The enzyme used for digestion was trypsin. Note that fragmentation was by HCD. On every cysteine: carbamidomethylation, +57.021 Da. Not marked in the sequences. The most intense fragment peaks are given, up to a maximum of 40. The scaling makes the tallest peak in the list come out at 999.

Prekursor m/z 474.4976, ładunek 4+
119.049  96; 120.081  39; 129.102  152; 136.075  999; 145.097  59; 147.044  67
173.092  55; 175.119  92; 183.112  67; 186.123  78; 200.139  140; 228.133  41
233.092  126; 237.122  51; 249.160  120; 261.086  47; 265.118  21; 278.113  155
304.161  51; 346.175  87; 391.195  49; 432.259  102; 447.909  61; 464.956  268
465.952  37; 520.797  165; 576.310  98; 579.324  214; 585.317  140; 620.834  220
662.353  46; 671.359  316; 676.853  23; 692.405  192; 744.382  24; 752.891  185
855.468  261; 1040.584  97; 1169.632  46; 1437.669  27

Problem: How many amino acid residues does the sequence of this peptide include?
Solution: It has 15 residues.

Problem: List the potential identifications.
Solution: YNLYTAEGKYIFKER
Confidence: very high, 99%
Other contenders: nothing close

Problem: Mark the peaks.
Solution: 175.119 (y1+ +R); 304.161 (y2+ +E); 432.259 (y3+ +K); 579.324 (y4+ +F); 692.405 (y5+ +I); 855.468 (y6+ +Y); 1040.584 (y8+ +GK); 520.797 (y8++); 1169.632 (y9+ +E); 585.317 (y9++); 620.834 (y10++ +A); 671.359 (y11++ +T); 447.909 (y11+++); 752.891 (y12++ +Y); 278.113 (b2+ +YN); 391.195 (b3+ +L); 576.310 (y9-H2O++); 662.353 (y11-H2O++); 744.382 (y12-NH3++); 261.086 (b2-NH3+); 145.097 (int. TA-CO); 173.092 (int. TA); 186.123 (int. GK); 200.139 (int. NL-CO); 228.133 (int. NL); 237.122 (int. YT-CO); 265.118 (int. YT); 120.081 (immonium F); 136.075 (immonium Y)

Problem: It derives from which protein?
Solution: Activating signal cointegrator 1 complex subunit 1 (ASCC1, Q8N9N2), residues 323 to 337.

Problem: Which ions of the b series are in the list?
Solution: b2 and b3.